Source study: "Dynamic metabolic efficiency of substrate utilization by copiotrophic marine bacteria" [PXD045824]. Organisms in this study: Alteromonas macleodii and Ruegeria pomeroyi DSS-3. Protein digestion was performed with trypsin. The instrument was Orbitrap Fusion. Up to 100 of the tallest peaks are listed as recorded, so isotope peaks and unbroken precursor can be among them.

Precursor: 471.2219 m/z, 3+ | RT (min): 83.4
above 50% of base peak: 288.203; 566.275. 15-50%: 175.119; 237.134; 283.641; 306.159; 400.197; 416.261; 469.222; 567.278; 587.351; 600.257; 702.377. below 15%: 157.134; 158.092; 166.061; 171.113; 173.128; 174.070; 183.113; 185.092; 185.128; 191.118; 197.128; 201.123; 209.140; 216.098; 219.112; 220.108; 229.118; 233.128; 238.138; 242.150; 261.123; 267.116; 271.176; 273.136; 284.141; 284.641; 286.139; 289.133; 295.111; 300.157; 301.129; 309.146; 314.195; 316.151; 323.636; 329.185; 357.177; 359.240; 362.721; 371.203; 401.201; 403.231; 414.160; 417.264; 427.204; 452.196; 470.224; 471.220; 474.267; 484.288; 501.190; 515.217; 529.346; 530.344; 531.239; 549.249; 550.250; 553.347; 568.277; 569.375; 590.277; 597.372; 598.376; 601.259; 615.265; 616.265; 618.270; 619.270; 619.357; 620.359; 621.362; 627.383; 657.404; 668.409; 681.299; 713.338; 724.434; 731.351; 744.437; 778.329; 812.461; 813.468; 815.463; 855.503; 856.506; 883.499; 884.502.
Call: VHYMSLDPYMR
ID confidence: 0.99
Chemical formula: C63H94N16O17S2 | Precursor error: +1.0 ppm | Backbone bonds with an ion: 9 of 10 | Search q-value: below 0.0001 | Protein match: NADP-dependent oxidoreductase, L4bD family (SPO3013, Q5LP39) | Species: Ruegeria pomeroyi | Observed mass: 1410.644 Da | Residues whose order the peaks leave open: V1-H2
Fragment assignments: 158.09 [y1-NH3] | 173.13 [internal-SL-CO] | 175.12 [y1] | 183.11 [internal-SL-H2O] | 201.12 [internal-SL] | 209.14 [a2] | 229.12 [internal-LD] | 233.13 [internal-PY-CO] | 237.13 [b2] | 238.14 [b2 iso1] | 261.12 [internal-PY] | 267.12 [internal-YM-CO] | 273.14 [internal-HY-CO] | 283.64 [y4++] | 284.14 [y4++ iso1] | 284.64 [y4++ iso2] | 289.13 [y2-NH3] | 295.11 [internal-YM] | 301.13 [internal-HY] | 306.16 [y2] | 316.15 [internal-SLD] | 357.18 [b6-H2O++] | 400.20 [b3] | 401.20 [b3 iso1] | 452.20 [y3-NH3] | 469.22 [y3] | 470.22 [y3 iso1] | 471.22 [precursor+++] | 531.24 [b4] | 549.25 [y4-NH3] | 550.25 [y4-NH3 iso1] | 566.28 [y4] | 567.28 [y4 iso1] | 568.28 [y4 iso2] | 590.28 [a5] | 600.26 [b5-H2O] | 601.26 [b5-H2O iso1] | 618.27 [b5] | 619.27 [b5 iso1] | 681.30 [y5] | 713.34 [b6-H2O] | 731.35 [b6]